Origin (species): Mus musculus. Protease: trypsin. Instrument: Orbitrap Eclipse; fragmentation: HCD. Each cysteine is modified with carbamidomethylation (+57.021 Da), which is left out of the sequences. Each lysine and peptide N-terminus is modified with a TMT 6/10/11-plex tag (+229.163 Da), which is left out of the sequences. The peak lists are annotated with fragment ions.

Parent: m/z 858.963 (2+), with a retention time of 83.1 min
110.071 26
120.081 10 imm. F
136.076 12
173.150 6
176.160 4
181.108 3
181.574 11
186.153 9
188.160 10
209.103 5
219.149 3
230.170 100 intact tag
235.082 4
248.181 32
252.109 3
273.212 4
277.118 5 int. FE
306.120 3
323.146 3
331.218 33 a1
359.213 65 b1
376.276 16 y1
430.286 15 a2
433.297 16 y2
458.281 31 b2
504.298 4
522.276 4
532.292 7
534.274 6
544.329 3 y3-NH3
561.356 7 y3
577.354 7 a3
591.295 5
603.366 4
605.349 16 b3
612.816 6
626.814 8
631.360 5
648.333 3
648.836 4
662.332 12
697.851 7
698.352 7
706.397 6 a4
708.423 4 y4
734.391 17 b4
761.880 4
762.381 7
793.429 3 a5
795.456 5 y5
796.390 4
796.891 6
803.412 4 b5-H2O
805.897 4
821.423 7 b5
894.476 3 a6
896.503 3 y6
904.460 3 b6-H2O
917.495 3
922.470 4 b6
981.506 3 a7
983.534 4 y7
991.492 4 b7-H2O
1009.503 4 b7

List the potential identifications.
EVFESTSFQGK (near certain, 99%)

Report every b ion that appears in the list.
b1, b2, b3, b4, b5, b6 and b7.

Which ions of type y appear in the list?
y1, y2, y3, y4, y5, y6 and y7.

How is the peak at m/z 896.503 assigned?
Assignment for m/z 896.503: y6, i.e. the last 6 residues (TSFQGK), charge 1+.

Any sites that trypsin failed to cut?
None present.